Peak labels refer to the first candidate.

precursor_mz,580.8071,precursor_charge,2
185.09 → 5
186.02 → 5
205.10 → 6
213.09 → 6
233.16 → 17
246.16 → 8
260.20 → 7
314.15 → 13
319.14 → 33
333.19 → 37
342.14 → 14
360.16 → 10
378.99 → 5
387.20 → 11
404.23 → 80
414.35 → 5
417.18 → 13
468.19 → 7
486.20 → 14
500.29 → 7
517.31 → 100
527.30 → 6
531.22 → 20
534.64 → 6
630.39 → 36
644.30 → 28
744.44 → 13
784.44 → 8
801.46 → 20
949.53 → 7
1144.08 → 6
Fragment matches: 246.16 = y2; 333.19 = y3; 404.23 = y4; 517.31 = y5; 630.39 = y6; 744.44 = y7; 801.46 = y8; 213.09 = b2; 360.16 = b3; 417.18 = b4; 531.22 = b5; 644.30 = b6; 387.20 = y4-NH3; 500.29 = y5-NH3; 784.44 = y8-NH3; 342.14 = b3-H2O; 185.09 = a2; 205.10 = FG internal; 319.14 = FGN internal
Peptide: (-17.03)-QTFGNILASAR - near certain, 99%
Mods: cyclisation to pyroglutamate on the N-terminus
Calculated mass: 1159.5986 Da
Matched intensity: 83%
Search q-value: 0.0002
Organism: Chlorobaculum tepidum
Precursor neutral mass: 1159.600 Da
Residues the ladder does not order: Q1-T2, A10-R11

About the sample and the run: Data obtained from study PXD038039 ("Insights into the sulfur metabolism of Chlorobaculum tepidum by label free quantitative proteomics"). The sample was prepared from Chlorobaculum tepidum TLS. Recorded for this sample: material: extracellular sulfur globules; time: 40 hours post incubation. Proteolytic enzyme: trypsin. Tandem mass spectra were obtained by HCD.